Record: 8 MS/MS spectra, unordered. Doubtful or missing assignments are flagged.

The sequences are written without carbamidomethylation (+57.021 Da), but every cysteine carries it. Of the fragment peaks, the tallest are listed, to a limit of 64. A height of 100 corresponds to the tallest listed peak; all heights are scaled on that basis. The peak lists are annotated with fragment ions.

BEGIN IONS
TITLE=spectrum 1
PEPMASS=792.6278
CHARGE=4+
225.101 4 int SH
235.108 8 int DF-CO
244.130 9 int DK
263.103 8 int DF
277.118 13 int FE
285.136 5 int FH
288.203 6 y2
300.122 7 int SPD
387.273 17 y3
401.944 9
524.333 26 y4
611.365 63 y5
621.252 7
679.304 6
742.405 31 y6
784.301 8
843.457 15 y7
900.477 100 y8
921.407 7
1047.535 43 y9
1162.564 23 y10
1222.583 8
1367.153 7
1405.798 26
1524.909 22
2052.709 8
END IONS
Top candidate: AISPDKDNFHFEVKDDFDFGTMSHVIR
Confidence: 0.90
Organism: Mus musculus | Precursor neutral mass: 3166.482 Da

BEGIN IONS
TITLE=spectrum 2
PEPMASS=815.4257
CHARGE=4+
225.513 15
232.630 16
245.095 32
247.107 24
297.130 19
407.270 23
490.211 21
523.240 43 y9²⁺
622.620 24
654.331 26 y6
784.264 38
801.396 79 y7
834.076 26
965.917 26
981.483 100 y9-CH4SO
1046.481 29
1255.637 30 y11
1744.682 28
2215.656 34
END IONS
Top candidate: KYAHMVDVGQVGVNVPIPVPLPM(+15.99)FSFTGSR
Confidence: 0.55
Also possible: other 0.45
Precursor neutral mass: 3257.674 Da

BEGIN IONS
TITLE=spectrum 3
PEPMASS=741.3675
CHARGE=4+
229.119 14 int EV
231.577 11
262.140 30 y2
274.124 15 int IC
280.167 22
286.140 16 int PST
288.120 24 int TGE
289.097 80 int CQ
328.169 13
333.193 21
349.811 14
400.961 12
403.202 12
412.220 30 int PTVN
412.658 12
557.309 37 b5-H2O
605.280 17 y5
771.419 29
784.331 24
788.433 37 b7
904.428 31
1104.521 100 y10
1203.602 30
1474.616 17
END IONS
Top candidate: KTFPTVNPSTGEVICQVAEGNKEDVDK
Confidence: 0.60
Also possible: other 0.40
Precursor neutral mass: 2961.441 Da

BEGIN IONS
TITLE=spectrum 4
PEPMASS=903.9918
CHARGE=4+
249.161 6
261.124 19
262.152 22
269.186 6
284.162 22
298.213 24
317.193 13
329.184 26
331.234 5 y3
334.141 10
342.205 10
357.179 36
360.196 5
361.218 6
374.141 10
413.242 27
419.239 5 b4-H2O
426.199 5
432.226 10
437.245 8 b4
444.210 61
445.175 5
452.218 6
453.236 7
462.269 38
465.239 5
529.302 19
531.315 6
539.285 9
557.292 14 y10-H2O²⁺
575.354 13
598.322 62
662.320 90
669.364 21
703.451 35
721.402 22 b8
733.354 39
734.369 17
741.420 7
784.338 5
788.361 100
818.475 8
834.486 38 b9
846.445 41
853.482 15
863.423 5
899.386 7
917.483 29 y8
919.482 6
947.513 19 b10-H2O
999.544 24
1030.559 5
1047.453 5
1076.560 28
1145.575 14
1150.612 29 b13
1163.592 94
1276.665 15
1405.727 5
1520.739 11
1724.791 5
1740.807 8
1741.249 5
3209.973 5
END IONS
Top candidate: HVTVIGGGLMGAGIAQVAAATGHTVVLVDQTEDILAK
Confidence: 0.60
Also possible: other 0.40
Precursor neutral mass: 3611.938 Da

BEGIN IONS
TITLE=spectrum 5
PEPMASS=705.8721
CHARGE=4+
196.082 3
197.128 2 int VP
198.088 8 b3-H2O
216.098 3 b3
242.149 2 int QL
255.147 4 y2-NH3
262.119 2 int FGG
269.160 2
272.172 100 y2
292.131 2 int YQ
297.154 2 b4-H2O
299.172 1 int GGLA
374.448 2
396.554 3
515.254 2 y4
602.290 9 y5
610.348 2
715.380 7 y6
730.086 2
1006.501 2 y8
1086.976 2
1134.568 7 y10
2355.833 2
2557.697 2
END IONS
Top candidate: AGSVPSLAAGLFFGGLAGLGAYQLSQDPR
Confidence: 0.90
Organism: Mus musculus | Precursor neutral mass: 2819.459 Da

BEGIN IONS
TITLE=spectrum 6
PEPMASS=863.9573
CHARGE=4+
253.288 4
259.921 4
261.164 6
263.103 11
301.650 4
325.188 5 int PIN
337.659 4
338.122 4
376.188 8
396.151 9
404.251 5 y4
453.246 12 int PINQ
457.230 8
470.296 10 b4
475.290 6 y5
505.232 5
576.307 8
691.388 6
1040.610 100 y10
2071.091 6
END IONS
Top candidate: VLKEVESVTPEHCIFASNTSALPINQIAAVSK
Confidence: 0.60
Also possible: other 0.40
Precursor neutral mass: 3451.800 Da

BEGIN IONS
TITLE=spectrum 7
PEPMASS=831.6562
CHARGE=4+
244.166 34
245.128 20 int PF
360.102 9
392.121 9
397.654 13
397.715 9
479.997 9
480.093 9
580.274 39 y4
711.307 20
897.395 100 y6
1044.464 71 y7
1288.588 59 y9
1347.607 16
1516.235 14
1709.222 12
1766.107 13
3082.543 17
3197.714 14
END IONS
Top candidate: ILNHIM(+15.99)AVTTHALDIGAM(+15.99)TPFFWMFEER
Confidence: 0.60
Also possible: other 0.40
Precursor neutral mass: 3322.596 Da

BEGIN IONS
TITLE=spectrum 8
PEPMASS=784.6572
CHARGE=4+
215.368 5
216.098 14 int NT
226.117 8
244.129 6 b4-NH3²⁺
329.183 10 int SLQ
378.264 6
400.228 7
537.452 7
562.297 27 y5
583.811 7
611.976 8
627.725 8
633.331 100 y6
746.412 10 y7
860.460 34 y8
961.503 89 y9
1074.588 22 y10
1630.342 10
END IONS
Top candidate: LDKFAAEHTIFASNTSSLQITNIANATTR
Confidence: 0.60
Also possible: other 0.40
Precursor neutral mass: 3134.600 Da

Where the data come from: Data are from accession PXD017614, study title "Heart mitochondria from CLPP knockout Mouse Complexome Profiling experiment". Sample organism: Mus musculus. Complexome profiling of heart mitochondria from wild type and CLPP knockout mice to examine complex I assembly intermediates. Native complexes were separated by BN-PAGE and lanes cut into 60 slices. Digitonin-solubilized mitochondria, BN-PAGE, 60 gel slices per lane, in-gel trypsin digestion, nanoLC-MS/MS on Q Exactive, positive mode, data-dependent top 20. Protein digestion was performed with trypsin. Acquisition instrument: Q Exactive. Fragment peaks have been charge-reduced to 1+ wherever their charge could be determined.